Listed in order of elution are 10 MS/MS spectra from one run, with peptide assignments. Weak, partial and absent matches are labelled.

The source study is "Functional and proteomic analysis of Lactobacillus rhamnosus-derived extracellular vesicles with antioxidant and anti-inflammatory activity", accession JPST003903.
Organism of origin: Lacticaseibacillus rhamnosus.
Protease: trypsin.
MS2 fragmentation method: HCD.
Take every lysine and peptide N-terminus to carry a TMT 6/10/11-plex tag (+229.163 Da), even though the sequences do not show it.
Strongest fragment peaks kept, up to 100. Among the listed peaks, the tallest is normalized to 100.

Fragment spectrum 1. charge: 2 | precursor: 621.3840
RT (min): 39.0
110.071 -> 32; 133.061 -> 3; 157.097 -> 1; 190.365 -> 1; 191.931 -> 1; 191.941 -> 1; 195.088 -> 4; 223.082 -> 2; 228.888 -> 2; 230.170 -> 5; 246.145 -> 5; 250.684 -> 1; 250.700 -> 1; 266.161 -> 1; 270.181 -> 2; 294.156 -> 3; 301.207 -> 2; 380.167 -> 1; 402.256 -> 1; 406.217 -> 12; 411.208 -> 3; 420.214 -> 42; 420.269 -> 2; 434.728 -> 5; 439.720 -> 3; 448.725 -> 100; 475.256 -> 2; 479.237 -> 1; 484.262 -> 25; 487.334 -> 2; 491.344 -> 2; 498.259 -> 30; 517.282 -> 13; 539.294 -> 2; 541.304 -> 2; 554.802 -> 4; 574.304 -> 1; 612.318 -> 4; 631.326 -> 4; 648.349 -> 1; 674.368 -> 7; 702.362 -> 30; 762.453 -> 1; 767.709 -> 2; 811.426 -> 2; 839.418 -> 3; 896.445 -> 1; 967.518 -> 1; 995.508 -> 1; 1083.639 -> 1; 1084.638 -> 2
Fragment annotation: 762.45 is y5, 110.07 is immonium H, 230.17 is tag ion
ID: LHGVETK - 60%; alternatively another sequence or form - 40%

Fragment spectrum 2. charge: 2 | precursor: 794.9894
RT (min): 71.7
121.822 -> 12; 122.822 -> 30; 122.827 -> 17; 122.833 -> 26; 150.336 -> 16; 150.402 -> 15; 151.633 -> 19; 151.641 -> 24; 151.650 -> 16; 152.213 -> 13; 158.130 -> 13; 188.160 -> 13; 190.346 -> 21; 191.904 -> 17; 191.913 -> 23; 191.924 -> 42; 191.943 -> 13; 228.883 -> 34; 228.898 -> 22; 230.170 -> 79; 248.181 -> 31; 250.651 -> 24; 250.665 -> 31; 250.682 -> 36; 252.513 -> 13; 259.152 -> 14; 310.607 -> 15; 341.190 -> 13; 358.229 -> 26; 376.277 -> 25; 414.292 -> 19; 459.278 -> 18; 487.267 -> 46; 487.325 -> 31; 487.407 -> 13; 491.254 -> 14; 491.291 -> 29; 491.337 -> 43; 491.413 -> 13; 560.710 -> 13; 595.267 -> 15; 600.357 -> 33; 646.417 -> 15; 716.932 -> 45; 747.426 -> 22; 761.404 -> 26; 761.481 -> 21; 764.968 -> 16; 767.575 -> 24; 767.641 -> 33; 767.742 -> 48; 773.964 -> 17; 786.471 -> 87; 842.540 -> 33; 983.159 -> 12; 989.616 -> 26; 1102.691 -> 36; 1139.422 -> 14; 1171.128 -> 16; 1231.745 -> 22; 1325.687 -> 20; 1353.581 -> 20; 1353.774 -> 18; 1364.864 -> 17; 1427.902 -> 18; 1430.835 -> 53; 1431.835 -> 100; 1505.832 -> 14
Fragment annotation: 646.42 is y3 +NKR, 842.54 is y5 +PV, 989.62 is y6 +F, 1102.69 is y7 +I, 1231.75 is y8 +E, 358.23 is b1 +Q, 487.27 is b2 +E, 600.36 is b3 +I, 747.43 is b4 +F, 459.28 is a2, 786.47 is precursor-NH3^2, 230.17 is tag ion
ID: QEIFPVNKR - 90%
Modifications: only the fixed ones
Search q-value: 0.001
Residues whose order the peaks leave open: P5-V6, N7-R9

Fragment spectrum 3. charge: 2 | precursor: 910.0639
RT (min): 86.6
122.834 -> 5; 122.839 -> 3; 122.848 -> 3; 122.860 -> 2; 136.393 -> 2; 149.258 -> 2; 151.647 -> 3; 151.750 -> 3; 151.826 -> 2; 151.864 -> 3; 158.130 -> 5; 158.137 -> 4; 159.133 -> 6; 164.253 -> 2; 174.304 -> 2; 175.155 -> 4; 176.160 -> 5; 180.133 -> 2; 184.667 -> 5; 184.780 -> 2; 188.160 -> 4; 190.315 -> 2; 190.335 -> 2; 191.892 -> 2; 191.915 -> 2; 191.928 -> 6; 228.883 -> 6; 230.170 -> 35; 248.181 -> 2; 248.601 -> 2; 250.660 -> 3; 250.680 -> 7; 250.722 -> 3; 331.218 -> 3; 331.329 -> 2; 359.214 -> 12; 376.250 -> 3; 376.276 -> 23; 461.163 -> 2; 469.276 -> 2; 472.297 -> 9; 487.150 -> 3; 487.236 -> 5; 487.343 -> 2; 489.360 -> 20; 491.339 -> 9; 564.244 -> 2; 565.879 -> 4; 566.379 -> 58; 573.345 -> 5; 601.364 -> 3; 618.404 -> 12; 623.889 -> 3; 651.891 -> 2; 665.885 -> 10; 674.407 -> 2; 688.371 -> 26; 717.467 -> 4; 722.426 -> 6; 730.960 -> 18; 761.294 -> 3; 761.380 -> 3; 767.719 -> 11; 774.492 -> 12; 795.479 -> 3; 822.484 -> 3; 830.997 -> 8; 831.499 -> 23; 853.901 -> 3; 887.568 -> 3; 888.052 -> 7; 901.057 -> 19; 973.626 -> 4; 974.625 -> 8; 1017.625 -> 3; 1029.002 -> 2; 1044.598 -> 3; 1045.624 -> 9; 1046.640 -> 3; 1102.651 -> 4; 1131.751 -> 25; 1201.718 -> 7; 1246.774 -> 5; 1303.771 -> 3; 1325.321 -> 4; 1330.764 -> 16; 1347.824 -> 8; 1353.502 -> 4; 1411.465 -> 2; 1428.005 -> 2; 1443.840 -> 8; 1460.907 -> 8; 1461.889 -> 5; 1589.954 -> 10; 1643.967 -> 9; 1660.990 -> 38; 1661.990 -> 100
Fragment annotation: 376.28 is y1 +K, 489.36 is y2 +L, 618.40 is y3 +E, 717.47 is y4 +V, 774.49 is y5 +G, 1131.75 is y6 +K, 566.38 is y6^2, 1246.77 is y7 +D, 623.89 is y7^2, 1347.82 is y8 +T, 1460.91 is y9 +L, 730.96 is y9^2, 359.21 is b1 +E, 472.30 is b2 +L, 573.35 is b3 +T, 688.37 is b4 +D, 1045.62 is b5 +K, 1102.65 is b6 +G, 1201.72 is b7 +V, 601.36 is b7^2, 1330.76 is b8 +E, 665.89 is b8^2, 1443.84 is b9 +L, 722.43 is b9^2, 331.22 is a1, 901.06 is precursor-H2O^2, 230.17 is tag ion
ID: ELTDKGVELK - 99%
Modifications: only the fixed ones
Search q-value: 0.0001
Residues whose order the peaks leave open: none

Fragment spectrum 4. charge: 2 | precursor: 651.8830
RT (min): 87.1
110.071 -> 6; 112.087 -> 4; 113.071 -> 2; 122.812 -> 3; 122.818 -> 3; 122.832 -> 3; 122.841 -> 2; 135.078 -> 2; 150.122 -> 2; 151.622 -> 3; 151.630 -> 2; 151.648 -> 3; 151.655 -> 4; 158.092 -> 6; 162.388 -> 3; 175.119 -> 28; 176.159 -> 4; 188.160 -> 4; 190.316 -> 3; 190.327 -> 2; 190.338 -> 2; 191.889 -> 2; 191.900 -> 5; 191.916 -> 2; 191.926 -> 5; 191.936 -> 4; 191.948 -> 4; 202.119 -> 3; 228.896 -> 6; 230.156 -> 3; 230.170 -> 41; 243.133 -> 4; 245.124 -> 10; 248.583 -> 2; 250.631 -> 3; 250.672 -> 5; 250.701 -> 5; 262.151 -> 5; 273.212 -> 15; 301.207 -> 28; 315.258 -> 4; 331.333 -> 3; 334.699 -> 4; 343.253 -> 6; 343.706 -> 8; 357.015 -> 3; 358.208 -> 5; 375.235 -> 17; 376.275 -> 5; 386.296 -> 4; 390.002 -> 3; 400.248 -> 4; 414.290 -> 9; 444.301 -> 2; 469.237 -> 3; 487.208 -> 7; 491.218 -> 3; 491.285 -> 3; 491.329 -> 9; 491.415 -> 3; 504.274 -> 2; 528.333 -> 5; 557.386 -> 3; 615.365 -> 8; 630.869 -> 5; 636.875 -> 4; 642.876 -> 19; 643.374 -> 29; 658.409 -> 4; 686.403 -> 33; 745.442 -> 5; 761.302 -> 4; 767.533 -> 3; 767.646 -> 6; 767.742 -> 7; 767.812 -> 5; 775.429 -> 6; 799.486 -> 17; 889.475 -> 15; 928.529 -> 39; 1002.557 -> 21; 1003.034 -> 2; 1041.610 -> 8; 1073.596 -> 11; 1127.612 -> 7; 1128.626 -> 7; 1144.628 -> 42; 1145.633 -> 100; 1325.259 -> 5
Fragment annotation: 175.12 is y1 +R, 262.15 is y2 +S, 375.24 is y3 +L, 504.27 is y4 +E, 775.43 is y7 +SAL, 889.48 is y8 +N, 1002.56 is y9 +I, 301.21 is b1 +A, 414.29 is b2 +I, 528.33 is b3 +N, 615.37 is b4 +S, 686.40 is b5 +A, 799.49 is b6 +L, 928.53 is b7 +E, 1041.61 is b8 +L, 158.09 is y1-NH3, 245.12 is y2-NH3, 358.21 is y3-NH3, 273.21 is a1, 386.30 is a2, 658.41 is a5, 642.88 is precursor-H2O^2, 643.37 is precursor-NH3^2, 243.13 is internal-LE, 112.09 is immonium R-NH3, 230.17 is tag ion
ID: AINSALELSR - 99%
Modifications: only the fixed ones
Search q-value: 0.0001
Residues whose order the peaks leave open: none

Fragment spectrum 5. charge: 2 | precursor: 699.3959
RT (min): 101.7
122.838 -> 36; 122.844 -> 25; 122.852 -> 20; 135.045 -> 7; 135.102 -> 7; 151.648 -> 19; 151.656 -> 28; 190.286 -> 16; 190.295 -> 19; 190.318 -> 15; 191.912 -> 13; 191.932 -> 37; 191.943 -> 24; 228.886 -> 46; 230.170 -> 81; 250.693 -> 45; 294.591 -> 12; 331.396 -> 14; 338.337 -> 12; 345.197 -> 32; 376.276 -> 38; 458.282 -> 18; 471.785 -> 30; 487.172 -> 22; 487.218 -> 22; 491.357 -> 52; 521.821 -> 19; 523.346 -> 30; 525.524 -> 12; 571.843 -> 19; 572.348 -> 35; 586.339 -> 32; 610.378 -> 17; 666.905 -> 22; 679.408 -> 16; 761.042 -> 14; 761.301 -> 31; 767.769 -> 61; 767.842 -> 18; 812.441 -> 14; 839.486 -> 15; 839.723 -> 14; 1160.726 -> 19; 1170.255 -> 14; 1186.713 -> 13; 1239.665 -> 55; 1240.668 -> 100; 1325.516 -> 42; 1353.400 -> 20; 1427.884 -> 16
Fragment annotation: 376.28 is y1 +K, 523.35 is y2 +F, 610.38 is y3 +S, 345.20 is b1 +D, 458.28 is b2 +I, 586.34 is b3 +Q, 230.17 is tag ion
ID: DIQAMSFK - 90%
Modifications: only the fixed ones
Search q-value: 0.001
Residues whose order the peaks leave open: A4-M5

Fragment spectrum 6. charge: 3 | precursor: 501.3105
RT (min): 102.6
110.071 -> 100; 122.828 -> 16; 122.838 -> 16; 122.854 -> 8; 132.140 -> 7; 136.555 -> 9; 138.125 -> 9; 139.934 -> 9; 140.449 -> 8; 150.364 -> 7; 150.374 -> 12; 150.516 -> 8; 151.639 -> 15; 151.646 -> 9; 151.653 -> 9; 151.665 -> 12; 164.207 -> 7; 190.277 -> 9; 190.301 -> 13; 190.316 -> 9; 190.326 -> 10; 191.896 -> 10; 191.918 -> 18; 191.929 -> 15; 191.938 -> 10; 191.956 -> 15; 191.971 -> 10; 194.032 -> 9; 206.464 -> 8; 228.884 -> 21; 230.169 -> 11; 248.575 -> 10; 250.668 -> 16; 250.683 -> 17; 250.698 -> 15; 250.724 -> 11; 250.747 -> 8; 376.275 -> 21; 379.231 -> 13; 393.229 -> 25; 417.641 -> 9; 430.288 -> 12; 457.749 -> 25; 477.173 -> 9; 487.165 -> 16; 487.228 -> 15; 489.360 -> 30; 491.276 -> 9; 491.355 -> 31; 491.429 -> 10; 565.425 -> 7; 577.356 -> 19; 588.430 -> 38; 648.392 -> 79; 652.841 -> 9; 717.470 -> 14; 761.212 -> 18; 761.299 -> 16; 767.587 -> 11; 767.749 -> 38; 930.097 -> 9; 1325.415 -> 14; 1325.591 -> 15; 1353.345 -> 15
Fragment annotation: 376.28 is y1 +K, 489.36 is y2 +L, 588.43 is y3 +V, 717.47 is y4 +E, 430.29 is b2 +IS, 577.36 is b3 +F, 648.39 is b4 +A, 393.23 is b5^2 +H, 457.75 is b6^2 +E, 110.07 is immonium H, 230.17 is tag ion
ID: ISFAHEVLK - 99%
Modifications: only the fixed ones
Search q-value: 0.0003
Source protein: Arginine--tRNA ligase (argS, A0AAC9LYU3)
Residues whose order the peaks leave open: I1-S2

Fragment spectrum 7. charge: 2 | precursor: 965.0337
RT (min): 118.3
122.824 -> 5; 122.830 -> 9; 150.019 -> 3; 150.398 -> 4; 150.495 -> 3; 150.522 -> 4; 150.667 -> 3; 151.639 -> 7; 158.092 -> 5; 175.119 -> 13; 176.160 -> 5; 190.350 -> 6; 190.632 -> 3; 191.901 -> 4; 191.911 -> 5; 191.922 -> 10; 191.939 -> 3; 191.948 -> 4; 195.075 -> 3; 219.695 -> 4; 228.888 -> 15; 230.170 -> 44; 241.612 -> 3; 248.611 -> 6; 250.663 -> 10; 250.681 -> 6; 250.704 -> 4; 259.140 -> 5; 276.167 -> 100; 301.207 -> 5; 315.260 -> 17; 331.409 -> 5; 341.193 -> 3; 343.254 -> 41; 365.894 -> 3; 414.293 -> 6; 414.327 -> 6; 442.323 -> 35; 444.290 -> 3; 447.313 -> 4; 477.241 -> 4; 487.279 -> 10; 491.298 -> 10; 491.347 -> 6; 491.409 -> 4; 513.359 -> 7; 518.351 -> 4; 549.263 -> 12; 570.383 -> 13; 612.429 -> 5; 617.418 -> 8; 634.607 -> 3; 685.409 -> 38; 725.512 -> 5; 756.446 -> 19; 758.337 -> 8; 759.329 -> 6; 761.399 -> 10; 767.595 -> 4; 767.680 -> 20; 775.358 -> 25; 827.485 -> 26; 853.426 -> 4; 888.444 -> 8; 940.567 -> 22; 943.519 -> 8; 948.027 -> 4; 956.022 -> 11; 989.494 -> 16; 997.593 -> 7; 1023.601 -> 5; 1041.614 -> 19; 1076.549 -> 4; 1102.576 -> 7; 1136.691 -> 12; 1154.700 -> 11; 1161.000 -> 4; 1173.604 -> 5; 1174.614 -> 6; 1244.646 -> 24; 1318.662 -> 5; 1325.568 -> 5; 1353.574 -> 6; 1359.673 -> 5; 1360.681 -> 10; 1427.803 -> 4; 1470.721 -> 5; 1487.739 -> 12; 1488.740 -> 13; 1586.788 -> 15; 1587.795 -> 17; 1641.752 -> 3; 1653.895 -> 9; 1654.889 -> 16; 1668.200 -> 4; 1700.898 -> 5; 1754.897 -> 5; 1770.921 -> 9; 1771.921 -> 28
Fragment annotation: 175.12 is y1 +R, 276.17 is y2 +T, 549.26 is y5 +TGD, 775.36 is y7 +PE, 888.44 is y8 +L, 989.49 is y9 +T, 1102.58 is y10 +L, 1173.60 is y11 +A, 1244.65 is y12 +A, 1359.67 is y13 +D, 1487.74 is y14 +Q, 343.25 is b1 +L, 442.32 is b2 +V, 570.38 is b3 +Q, 685.41 is b4 +D, 756.45 is b5 +A, 827.49 is b6 +A, 940.57 is b7 +L, 1041.61 is b8 +T, 1154.70 is b9 +L, 1653.90 is b14, 158.09 is y1-NH3, 259.14 is y2-NH3, 758.34 is y7-NH3, 1023.60 is b8-H2O, 1136.69 is b9-H2O, 315.26 is a1, 414.33 is a2, 956.02 is precursor-H2O^2, 230.17 is tag ion, 1174.61 is y11 isotope, 1488.74 is y14 isotope, 1654.89 is b14 isotope
ID: LVQDAALTLPETGDTR - 99%
Modifications: only the fixed ones
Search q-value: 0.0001
Source protein: Ribosomal RNA small subunit methyltransferase G (rsmG, A0AAP8IZT0)
Residues whose order the peaks leave open: P10-E11, T12-D14

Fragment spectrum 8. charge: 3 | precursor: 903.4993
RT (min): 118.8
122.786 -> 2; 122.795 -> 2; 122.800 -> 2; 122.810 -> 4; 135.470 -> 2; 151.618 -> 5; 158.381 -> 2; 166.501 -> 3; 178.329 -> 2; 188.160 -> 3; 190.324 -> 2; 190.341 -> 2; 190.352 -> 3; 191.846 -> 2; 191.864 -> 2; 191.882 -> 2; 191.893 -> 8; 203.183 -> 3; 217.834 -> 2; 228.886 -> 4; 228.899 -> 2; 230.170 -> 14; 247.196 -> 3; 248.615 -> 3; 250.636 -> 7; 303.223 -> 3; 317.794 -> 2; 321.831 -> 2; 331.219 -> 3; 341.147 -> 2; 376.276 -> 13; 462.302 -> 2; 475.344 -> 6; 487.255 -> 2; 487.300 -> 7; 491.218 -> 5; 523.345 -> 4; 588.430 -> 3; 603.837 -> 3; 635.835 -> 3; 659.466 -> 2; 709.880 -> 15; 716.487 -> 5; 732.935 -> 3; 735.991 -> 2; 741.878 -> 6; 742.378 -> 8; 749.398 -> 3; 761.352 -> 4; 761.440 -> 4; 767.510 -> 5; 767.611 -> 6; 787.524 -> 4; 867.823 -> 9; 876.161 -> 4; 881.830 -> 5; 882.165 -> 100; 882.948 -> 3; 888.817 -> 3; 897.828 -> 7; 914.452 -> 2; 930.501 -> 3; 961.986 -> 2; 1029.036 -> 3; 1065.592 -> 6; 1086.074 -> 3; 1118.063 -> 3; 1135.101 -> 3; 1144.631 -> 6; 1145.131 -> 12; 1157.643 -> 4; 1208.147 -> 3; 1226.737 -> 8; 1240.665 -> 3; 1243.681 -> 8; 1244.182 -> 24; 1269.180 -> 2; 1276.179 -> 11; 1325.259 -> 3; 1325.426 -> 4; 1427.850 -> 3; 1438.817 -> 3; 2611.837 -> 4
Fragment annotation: 376.28 is y1 +K, 475.34 is y2 +V, 588.43 is y3 +I, 659.47 is y4 +A, 716.49 is y5 +G, 787.52 is y6 +A, 1226.74 is y9 +LYY, 1438.82 is y11 +PD, 1065.59 is y17^2, 331.22 is b1 +T, 914.45 is b6, 635.84 is b9^2 +TVR, 741.88 is b11^2 +PD, 303.22 is a1, 882.17 is precursor-CH4SO^3, 897.83 is precursor-NH3^3, 230.17 is tag ion, 742.38 is b11^2 isotope
ID: TM(+15.99)TAYTTVRPDLYYAGAIVK - 99%
Modifications: oxidation on M2
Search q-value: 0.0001
Residues whose order the peaks leave open: M2-T3, A4-T6, T7-R9, P10-D11, L12-Y14

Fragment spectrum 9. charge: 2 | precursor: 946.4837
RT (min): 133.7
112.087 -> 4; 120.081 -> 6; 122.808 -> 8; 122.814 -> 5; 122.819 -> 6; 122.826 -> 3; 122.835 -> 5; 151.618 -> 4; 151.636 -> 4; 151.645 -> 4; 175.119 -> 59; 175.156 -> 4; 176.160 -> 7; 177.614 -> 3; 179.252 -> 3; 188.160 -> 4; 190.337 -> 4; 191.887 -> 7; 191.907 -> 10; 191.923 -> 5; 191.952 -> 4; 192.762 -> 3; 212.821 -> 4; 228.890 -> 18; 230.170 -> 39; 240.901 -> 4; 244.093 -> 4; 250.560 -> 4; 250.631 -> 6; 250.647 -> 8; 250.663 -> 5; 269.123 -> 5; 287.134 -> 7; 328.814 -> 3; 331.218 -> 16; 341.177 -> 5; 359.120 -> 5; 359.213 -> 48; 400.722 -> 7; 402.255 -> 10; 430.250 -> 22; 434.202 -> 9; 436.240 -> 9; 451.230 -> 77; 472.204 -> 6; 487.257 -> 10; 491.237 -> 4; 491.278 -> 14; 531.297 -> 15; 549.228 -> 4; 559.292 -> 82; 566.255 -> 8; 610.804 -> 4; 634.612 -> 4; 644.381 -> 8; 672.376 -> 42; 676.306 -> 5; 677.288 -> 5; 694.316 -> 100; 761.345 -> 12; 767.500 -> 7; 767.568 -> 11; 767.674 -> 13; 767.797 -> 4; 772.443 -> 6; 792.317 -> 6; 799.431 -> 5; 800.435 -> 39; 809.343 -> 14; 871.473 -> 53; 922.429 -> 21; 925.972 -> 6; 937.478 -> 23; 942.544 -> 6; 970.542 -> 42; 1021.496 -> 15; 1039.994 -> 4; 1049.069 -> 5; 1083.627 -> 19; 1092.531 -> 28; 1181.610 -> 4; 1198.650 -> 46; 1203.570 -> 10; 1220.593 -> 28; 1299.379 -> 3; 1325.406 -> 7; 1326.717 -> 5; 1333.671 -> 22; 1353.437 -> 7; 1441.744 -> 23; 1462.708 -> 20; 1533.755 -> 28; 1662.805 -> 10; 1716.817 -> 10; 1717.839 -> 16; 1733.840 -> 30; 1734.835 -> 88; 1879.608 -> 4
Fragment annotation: 175.12 is y1 +R, 451.23 is y3 +FE, 566.26 is y4 +D, 694.32 is y5 +Q, 809.34 is y6 +D, 922.43 is y7 +L, 1021.50 is y8 +V, 1092.53 is y9 +A, 1220.59 is y10 +Q, 610.80 is y10^2, 1333.67 is y11 +I, 1462.71 is y12 +E, 1533.76 is y13 +A, 359.21 is b1 +E, 430.25 is b2 +A, 559.29 is b3 +E, 672.38 is b4 +I, 800.44 is b5 +Q, 871.47 is b6 +A, 970.54 is b7 +V, 1083.63 is b8 +L, 1198.65 is b9 +D, 1326.72 is b10 +Q, 1441.74 is b11 +D, 1717.84 is b13 +FE, 287.13 is y2-NH3, 434.20 is y3-NH3, 549.23 is y4-NH3, 676.31 is y5-H2O, 677.29 is y5-NH3, 792.32 is y6-NH3, 1203.57 is y10-NH3, 331.22 is a1, 402.26 is a2, 531.30 is a3, 644.38 is a4, 772.44 is a5, 942.54 is a7, 937.48 is precursor-H2O^2, 244.09 is internal-DQ, 359.12 is internal-DQD, 472.20 is internal-LDQD, 112.09 is immonium R-NH3, 120.08 is immonium F, 230.17 is tag ion
ID: EAEIQAVLDQDFER - 99%
Modifications: only the fixed ones
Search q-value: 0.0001
Residues whose order the peaks leave open: F12-E13

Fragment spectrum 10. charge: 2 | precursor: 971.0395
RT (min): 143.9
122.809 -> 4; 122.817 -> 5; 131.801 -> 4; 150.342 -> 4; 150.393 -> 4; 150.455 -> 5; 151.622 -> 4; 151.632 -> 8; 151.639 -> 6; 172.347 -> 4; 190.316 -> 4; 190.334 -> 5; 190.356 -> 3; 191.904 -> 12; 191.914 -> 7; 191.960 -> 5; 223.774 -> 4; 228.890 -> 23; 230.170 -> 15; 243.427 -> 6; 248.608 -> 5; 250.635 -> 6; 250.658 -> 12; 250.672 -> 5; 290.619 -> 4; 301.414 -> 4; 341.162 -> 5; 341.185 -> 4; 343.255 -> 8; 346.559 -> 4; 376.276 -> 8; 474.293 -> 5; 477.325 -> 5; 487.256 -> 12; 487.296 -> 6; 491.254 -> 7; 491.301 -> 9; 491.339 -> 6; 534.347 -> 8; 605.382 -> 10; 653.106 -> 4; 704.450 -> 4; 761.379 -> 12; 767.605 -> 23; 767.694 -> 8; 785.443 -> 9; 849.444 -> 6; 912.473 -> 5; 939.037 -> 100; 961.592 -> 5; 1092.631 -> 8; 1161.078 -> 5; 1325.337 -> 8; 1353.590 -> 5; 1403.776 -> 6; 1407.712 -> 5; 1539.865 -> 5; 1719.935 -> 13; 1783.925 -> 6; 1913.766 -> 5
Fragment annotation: 376.28 is y1 +K, 477.33 is y2 +T, 534.35 is y3 +G, 605.38 is y4 +A, 704.45 is y5 +V, 961.59 is y8 +GSL, 1092.63 is y9 +M, 343.26 is b1 +L, 474.29 is b2 +M, 849.44 is b5 +M(+15.99)LD, 1407.71 is b11, 1403.78 is y12-CH4SO, 785.44 is b5-CH4SO, 939.04 is precursor-CH4SO^2, 230.17 is tag ion
ID: LMM(+15.99)LDMGSLVAGTK - 85%; alternatively another sequence or form - 15%
Modifications: oxidation on M3
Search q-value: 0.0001
Residues whose order the peaks leave open: M3-D5, G7-L9